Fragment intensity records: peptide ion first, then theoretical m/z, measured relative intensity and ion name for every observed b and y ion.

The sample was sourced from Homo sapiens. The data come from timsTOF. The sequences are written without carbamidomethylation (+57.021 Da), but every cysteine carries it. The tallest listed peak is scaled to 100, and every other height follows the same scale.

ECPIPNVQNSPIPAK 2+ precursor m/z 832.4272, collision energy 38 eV
290.0805	100	b2
315.2027	23	y3
387.1333	58	b3
500.2173	49	b4
525.3395	16	y5
612.3715	27	y6
711.3130	13	b6
726.4145	41	y7
810.3815	26	b7
854.4730	25	y8
938.4400	20	b8
953.5414	26	y9
1067.5844	16	y10
1164.6372	73	y11
1277.7212	56	y12
1349.6519	21	b12
1374.7739	28	y13
1446.7046	15	b13

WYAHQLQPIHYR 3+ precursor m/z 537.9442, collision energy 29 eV
338.1823	25	y2
343.1927	82	y5^2+
350.1499	43	b2
407.2219	51	y6^2+
421.1870	44	b3
475.2412	100	y3
512.7536	64	b8^2+
527.7933	48	y8^2+
558.2460	27	b4
569.2957	25	b9^2+
588.3253	20	y4
596.3227	59	y9^2+
631.8412	31	y10^2+
685.3780	37	y5
686.3045	66	b5
713.3729	88	y11^2+
799.3886	42	b6
813.4366	85	y6
926.5207	39	y7
927.4471	36	b7
1054.5792	33	y8

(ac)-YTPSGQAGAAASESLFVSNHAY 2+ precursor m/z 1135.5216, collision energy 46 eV
491.2137	74	b4
504.2201	61	y4
591.2521	68	y5
676.2937	63	b6
690.3206	58	y6
747.3308	65	b7
804.3522	67	b8
837.3890	31	y7
875.3894	33	b9
946.4265	100	b10
950.4730	91	y8
1017.4636	60	b11
1037.5051	33	y9
1166.5476	91	y10
1253.5797	47	y11
1324.6168	63	y12
1395.6539	77	y13
1679.7911	46	b17

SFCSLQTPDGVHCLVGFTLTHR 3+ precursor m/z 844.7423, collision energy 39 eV
395.1384	51	b3
413.2256	41	y3
482.1704	42	b4
595.2545	21	b5
627.3573	46	y5
723.3130	31	b6
748.8932	75	y13^2+
824.3607	53	b7
831.4471	100	y7
854.9330	84	y15^2+
905.4568	43	y16^2+
930.5156	38	y8
969.4861	66	y17^2+
1026.0282	69	y18^2+
1043.5996	29	y9
1069.5442	64	y19^2+
1149.5596	86	y20^2+
1203.6302	19	y10
1329.5892	24	b12
1340.6892	28	y11

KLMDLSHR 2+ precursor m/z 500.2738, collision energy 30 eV
312.1779	25	y2
399.2099	12	y3
488.2537	14	b4
512.2939	20	y4
627.3209	61	y5
688.3698	24	b6
758.3614	100	y6
825.4287	28	b7
871.4454	19	y7

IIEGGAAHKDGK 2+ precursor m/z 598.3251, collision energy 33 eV
470.2609	14	b5
783.4108	19	y8
840.4323	100	y9
969.4749	61	y10
1049.5375	15	b11
1082.5590	36	y11

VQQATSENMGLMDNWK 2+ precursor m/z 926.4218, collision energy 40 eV
333.1921	100	y2
356.1928	76	b3
427.2299	54	b4
447.2350	33	y3
528.2776	19	b5
562.2620	41	y4
615.3097	50	b6
806.3865	59	y6
858.3952	64	b8
863.4080	64	y7
989.4357	50	b9
994.4485	45	y8
1108.4915	58	y9
1159.5413	29	b11
1324.5660	43	y11
1405.6086	37	b13
1496.6509	32	y13
1624.7094	24	y14

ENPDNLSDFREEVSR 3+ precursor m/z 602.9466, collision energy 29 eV
244.0928	27	b2
361.2194	27	y3
461.7407	78	y7^2+
490.2620	11	y4
519.2542	44	y8^2+
562.7702	22	y9^2+
619.3046	12	y5
619.3122	53	y10^2+
676.3337	31	y11^2+
733.8472	41	y12^2+
770.3315	12	b7
773.3444	39	b13^2+
782.3735	100	y13^2+

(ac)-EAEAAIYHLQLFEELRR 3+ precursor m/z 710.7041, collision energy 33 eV
243.0975	14	b2
372.1401	100	b3
425.2325	17	y6^2+
443.1772	21	b4
514.2144	26	b5
545.8038	11	y8^2+
573.3467	10	y4
602.3458	10	y9^2+
627.2985	6	b6
670.8753	71	y10^2+
702.3893	12	y5
752.4070	64	y11^2+
779.3828	8	b13^2+
808.9490	49	y12^2+
844.4676	80	y13^2+
849.4577	7	y6
879.9861	66	y14^2+
944.5074	75	y15^2+
962.5418	8	y7
980.0260	15	y16^2+
1040.5048	8	b9
1090.6003	6	y8
1168.5634	7	b10
1203.6844	9	y9
1503.8066	12	y11

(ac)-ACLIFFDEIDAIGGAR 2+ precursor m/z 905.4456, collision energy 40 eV
274.0856	51	b2
360.1990	18	y4
387.1697	83	b3
473.2831	25	y5
500.2537	65	b4
544.3202	22	y6
647.3221	45	b5
659.3471	29	y7
772.4312	28	y8
794.3906	28	b6
901.4738	17	y9
1016.5007	38	y10
1038.4601	48	b8
1151.5442	24	b9
1163.5691	100	y11
1266.5710	23	b10
1310.6376	22	y12
1450.6923	17	b12

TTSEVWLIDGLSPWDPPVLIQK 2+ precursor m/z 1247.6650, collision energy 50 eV
518.2457	82	b5
704.3250	100	b6
794.5134	62	y7
817.4091	30	b7
909.5404	28	y8
1045.5200	47	b9
1192.6725	38	y10
1215.6256	53	b11
1279.7045	58	y11
1302.6576	28	b12

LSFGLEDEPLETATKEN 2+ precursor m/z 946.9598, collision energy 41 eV
390.1983	83	y3
491.2460	62	y4
518.2973	23	b5
562.2831	39	y5
647.3399	50	b6
663.3308	47	y6
762.3668	33	b7
792.3734	35	y7
891.4094	35	b8
905.4575	32	y8
1002.5102	100	y9
1131.5529	44	y10
1246.5797	45	y11
1331.6366	20	b12
1375.6223	41	y12
1503.7213	45	b14
1545.7279	27	y14